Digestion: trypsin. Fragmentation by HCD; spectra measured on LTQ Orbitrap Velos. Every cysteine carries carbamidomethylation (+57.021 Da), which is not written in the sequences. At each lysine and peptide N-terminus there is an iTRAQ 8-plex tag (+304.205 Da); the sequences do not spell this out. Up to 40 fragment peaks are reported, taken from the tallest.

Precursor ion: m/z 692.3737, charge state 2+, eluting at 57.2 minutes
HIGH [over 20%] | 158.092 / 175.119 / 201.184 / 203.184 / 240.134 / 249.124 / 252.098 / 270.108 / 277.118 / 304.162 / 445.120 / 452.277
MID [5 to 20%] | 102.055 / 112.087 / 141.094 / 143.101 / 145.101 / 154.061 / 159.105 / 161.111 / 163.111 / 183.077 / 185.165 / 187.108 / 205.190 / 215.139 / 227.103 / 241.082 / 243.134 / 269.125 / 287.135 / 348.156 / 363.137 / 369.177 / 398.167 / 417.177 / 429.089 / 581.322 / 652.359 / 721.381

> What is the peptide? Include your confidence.
FEASVIEER
How sure: confident
Alternatives: n/a

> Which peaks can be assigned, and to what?
  175.119 y(1)+
  304.162 y(2)+
  452.277 b(1)+
  581.322 b(2)+
  652.359 b(3)+
  158.092 y(1)-NH3+
  287.135 y(2)-NH3+
  721.381 b(4)-H2O+
  102.055 imm. E
  112.087 imm. R-NH3